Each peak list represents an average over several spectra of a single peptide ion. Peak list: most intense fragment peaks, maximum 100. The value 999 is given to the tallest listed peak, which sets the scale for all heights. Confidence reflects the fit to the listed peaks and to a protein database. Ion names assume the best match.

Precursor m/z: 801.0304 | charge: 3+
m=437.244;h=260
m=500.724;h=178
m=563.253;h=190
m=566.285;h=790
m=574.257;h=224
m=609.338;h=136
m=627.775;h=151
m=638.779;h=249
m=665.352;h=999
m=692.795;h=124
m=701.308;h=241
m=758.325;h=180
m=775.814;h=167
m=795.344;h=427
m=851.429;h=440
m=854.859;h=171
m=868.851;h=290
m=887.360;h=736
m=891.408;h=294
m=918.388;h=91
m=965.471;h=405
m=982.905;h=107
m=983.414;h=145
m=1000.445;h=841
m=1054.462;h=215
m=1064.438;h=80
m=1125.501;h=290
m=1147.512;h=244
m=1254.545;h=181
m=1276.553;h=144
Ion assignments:
437.244,y3
500.724,b8++
563.253,y8++
566.285,y4
574.257,b9++
627.775,y9++
638.779,b10++
665.352,y5
692.795,y10-NH3++
701.308,y10++
758.325,b6
775.814,b12++
795.344,prec-NH3+++
851.429,y6
868.851,b13++
887.360,b7
918.388,b14++
965.471,y7
982.905,b15++
983.414,b8-NH3
1000.445,b8
1064.438,b16++
1125.501,y8
1147.512,b9
1254.545,y9
1276.553,b10
Ranked matches: {"LRDEDEELFEC(cam)NWVEYVR": "99%"}
PTMs: carbamidomethylation on C11 | Formula: C105H153N27O36S | Monoisotopic mass: 2400.0692 Da | Matched intensity: 91%

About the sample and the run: Derived from Zea mays. The fragmentation method was CID.